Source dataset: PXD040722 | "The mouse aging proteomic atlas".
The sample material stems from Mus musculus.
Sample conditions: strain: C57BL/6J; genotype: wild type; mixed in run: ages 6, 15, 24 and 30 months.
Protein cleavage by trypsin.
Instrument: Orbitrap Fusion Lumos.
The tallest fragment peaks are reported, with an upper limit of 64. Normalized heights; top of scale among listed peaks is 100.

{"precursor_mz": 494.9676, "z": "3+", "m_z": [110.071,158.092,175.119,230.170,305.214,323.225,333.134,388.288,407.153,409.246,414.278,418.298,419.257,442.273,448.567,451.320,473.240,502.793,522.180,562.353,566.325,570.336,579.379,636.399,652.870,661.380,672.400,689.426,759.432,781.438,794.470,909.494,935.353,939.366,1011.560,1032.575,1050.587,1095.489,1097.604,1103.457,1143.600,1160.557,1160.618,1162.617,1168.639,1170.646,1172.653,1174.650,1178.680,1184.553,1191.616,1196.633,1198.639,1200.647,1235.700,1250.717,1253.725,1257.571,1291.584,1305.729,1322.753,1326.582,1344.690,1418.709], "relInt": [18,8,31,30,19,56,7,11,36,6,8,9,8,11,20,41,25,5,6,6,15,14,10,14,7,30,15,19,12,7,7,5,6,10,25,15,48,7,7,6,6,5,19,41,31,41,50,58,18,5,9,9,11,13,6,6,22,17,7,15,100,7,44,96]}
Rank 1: (+304.21)-IRDSAGQK(+304.21), highly likely
PTMs: a TMTpro tag on the N-terminus and a TMTpro tag on K8
Formula: C51[13C]14H113N15[15N]4O19
Monoisotopic mass: 1481.8811 Da
Precursor error: -0.1 ppm
Intensity explained: 14%
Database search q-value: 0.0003
Protein match: 6-phosphogluconate dehydrogenase, decarboxylating (Pgd, Q9DCD0)
Position in protein: 254-261
Species: Mus musculus
Observed mass: 1481.881 Da
Order not shown by the fragments: S4-A5
Ion assignments: 305.21 tag ion | 418.30 b1 | 451.32 y1 | 562.35 y2-17 | 579.38 y2 | 636.40 y3 | 672.40 b3-17 | 689.43 b3 | 759.43 b4-17 | 794.47 y5 | 909.49 y6 | 1032.58 b7